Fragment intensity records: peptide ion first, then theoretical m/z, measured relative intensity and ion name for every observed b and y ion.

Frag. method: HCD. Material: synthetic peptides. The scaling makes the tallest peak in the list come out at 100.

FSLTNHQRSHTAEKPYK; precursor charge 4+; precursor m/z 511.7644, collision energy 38
147.113, 60% <y1>;
235.108, 20% <b2>;
310.176, 33% <y2>;
407.229, 100% <y3>;
494.592, 9% <y12^3>;
532.606, 7% <y13^3>;
535.324, 19% <y4>;
566.289, 22% <y14^3>;
603.983, 8% <y15^3>;
604.800, 3% <b10^2>;
608.825, 11% <y10^2>;
632.994, 17% <y16^3>;
655.323, 6% <b11^2>;
664.366, 18% <y5>;
672.855, 20% <y11^2>;
735.404, 12% <y6>;
741.384, 25% <y12^2>;
798.406, 15% <y13^2>;
819.411, 5% <b14^2>;
836.451, 12% <y7>;
848.929, 17% <y14^2>;
1380.677, 3% <b12>

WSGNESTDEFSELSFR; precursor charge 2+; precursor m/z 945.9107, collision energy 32
175.119, 33% <y1>;
274.119, 27% <b2>;
322.187, 19% <y2>;
409.219, 56% <y3>;
522.303, 58% <y4>;
574.226, 6% <b5>;
651.346, 22% <y5>;
738.378, 72% <y6>;
885.446, 73% <y7>;
1014.489, 51% <y8>;
1129.516, 66% <y9>;
1230.564, 74% <y10>;
1317.596, 100% <y11>;
1446.638, 26% <y12>;
1617.703, 18% <y14>;
1704.735, 19% <y15>

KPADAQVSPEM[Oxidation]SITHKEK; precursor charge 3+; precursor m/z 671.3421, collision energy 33
147.113, 34% <y1>;
226.155, 24% <b2>;
276.155, 22% <y2>;
306.161, 17% <b6^2>;
399.211, 32% <b8^2>;
404.250, 34% <y3>;
412.219, 17% <b4>;
495.258, 12% <y8^2>;
512.259, 10% <b10^2>;
541.309, 29% <y4>;
585.777, 15% <b11^2>;
608.306, 83% <y10^2>;
611.315, 100% <b6>;
642.357, 56% <y5>;
651.822, 24% <y11^2>;
710.383, 83% <b7>;
755.441, 15% <y6>;
797.415, 83% <b8>;
842.473, 39% <y7>;
893.936, 17% <y16^2>;
933.457, 10% <b17^2>;
942.462, 44% <y17^2>;
989.508, 24% <y8>;
1023.511, 27% <b10>;
1215.604, 54% <y10>;
1302.636, 27% <y11>